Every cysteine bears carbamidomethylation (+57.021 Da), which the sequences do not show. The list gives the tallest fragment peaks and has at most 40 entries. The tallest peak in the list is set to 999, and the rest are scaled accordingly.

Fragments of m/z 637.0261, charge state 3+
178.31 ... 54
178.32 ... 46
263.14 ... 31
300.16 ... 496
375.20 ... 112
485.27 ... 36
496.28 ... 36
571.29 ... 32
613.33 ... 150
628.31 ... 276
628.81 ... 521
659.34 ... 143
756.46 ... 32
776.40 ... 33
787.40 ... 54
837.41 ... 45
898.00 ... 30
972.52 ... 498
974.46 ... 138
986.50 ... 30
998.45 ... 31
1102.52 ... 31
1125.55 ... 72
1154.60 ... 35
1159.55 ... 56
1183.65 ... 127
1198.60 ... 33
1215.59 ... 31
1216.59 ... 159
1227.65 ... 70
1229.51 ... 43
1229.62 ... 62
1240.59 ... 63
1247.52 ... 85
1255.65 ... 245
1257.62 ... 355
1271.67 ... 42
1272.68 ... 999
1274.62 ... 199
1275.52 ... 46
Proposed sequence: TLARRDDDPLNARVALL
Confidence in the match: tentative
Peak annotations:
ion	m/z
y(7)	756.46
c(16)++	898.00

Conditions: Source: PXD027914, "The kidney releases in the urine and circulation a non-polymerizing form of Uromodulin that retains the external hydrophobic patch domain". Sample source (organism): Homo sapiens. The sample was digested using chymotrypsin. Fragmentation used: EThcD.